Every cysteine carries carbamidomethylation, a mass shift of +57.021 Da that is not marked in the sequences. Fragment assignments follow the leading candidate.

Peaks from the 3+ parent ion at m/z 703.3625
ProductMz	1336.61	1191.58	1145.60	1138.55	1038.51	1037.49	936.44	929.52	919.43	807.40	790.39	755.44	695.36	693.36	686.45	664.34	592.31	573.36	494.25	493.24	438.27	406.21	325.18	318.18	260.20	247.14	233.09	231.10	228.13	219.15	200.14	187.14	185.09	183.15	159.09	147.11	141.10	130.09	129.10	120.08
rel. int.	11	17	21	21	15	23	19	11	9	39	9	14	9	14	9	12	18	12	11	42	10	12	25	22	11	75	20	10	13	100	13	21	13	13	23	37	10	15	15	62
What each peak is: 120.08: immonium F | 129.10: y1-H2O | 130.09: y1-NH3 | 147.11: y1 | 200.14: internal-IN-CO | 219.15: a2 | 228.13: internal-IN | 231.10: internal-TE | 247.14: b2 | 318.18: b3 | 325.18: internal-PIN | 406.21: y3 | 438.27: internal-PINI | 493.24: y4 | 592.31: y5 | 693.36: y6 | 755.44: b7 | 790.39: y7-NH3 | 807.40: y7 | 919.43: y8-NH3 | 936.44: y8 | 1037.49: y9 | 1138.55: y10 | 1336.61: y12-NH3
Ranked matches:
  FVAPININTTTENTVSCVK - secure
Monoisotopic mass: 2107.0620 Da; Matched intensity: 73%; Backbone bonds with an ion: 12 of 18; From protein: PolyA-specific ribonuclease subunit panl-2 (panl-2, P53015); Location: 14-32; Protein's organism: Caenorhabditis elegans

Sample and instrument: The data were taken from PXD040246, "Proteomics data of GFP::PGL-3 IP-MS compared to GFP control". Organism(s): Caenorhabditis elegans. Experimental condition: material: embryos; treatment: heat stress (26 °C); extract: GFP-Trap immunoprecipitation. Protease: trypsin. Mass spectrometer Orbitrap Exploris 480, fragmentation HCD.